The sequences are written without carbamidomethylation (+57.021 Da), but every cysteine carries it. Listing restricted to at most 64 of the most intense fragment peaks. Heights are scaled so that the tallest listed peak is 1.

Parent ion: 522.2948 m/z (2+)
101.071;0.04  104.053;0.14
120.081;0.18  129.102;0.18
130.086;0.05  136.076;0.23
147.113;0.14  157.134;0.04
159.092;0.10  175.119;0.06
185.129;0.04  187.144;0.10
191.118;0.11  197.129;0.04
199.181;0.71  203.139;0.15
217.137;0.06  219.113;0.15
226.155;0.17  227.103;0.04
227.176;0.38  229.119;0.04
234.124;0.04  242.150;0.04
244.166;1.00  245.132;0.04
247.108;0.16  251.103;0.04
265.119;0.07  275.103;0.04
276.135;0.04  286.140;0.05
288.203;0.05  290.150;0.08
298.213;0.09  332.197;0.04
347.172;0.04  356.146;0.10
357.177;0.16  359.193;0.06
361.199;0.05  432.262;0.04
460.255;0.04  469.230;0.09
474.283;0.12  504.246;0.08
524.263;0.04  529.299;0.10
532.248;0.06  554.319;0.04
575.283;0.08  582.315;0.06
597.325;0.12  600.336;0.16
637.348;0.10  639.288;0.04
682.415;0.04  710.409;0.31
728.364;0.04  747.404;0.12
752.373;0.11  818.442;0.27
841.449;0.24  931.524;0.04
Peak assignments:
b6: 710.409
y7: 818.442
b7: 841.449
b2: 226.155
y2: 203.139
Imm-M: 104.053
b5: 597.325
a6: 682.415
y2-H2O: 185.129
Proposed sequence: KPEELLMLA, very likely
Modified residues: none; Molecular formula: C47H82N10O14S; Calculated monoisotopic mass: 1042.5733 Da; Mass error: +1.7 ppm; Intensity explained: 19%; Cleavages seen: 4 of 8; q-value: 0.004; From protein: Large ribosomal subunit protein uL13 (rplM, D5R9X0); Organism: Fusobacterium nucleatum; Precursor neutral mass: 1042.575 Da; Stretches of unproven order: K1-P2, E3-L5, L8-A9

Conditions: Source organism: Fusobacterium nucleatum subsp. nucleatum ATCC 23726. Recorded for this sample: strain: ATCC 23726; material: cells; genome: NZ_CP028109.1. The peptides result from digestion with trypsin. Instrument used: Orbitrap Fusion. Fragmentation used: HCD.